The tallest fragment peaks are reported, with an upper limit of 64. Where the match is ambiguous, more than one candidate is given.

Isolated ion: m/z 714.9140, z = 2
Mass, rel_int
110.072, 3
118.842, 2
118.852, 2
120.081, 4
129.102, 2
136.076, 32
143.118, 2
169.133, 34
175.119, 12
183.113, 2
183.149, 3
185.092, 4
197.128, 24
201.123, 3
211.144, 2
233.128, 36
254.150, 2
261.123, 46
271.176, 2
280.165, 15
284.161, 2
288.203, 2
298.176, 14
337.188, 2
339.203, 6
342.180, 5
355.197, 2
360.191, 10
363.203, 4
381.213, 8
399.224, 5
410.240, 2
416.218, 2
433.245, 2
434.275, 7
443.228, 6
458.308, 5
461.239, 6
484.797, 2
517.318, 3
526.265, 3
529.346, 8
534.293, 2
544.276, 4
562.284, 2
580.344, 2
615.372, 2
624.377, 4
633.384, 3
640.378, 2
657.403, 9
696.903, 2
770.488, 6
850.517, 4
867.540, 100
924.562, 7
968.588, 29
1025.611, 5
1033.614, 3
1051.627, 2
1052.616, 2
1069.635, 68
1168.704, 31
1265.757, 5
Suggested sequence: YPVTTPLQAGLLR
Probability: 99%
Modified residues: none
Intensity explained: 89%
Precursor neutral mass: 1427.813 Da
Stretches of unproven order: G10-L11
Matched peaks: 136.076 -> immonium Y, 169.133 -> int. PV-CO, 175.119 -> y1, 183.113 -> int. VT-H2O, 183.149 -> int. PL-CO, 197.128 -> int. PV, 201.123 -> int. VT, 211.144 -> int. PL, 233.128 -> a2, 261.123 -> b2, 271.176 -> y2-NH3, 280.165 -> int. PVT-H2O, 288.203 -> y2, 298.176 -> int. PVT, 339.203 -> int. PLQ, 342.180 -> b3-H2O, 360.191 -> b3, 399.224 -> int. PVTT, 410.240 -> int. PLQA, 433.245 -> a4, 434.275 -> y8^2, 443.228 -> b4-H2O, 458.308 -> y4, 461.239 -> b4, 484.797 -> y9^2, 529.346 -> y5, 534.293 -> a5, 544.276 -> b5-H2O, 562.284 -> b5, 580.344 -> int. PLQAGL, 624.377 -> y12-H2O^2, 633.384 -> y12^2, 640.378 -> y6-NH3, 657.403 -> y6, 770.488 -> y7, 850.517 -> y8-NH3, 867.540 -> y8, 968.588 -> y9, 1051.627 -> y10-H2O, 1052.616 -> y10-NH3, 1069.635 -> y10, 1168.704 -> y11, 1265.757 -> y12

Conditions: Sample organism: Methylomonas sp. Sample details: strain: DH-1; material: cells; medium: nitrate mineral salts medium with 20% methane. Proteins were digested with trypsin. Recorded with HCD fragmentation (instrument: Q Exactive Plus).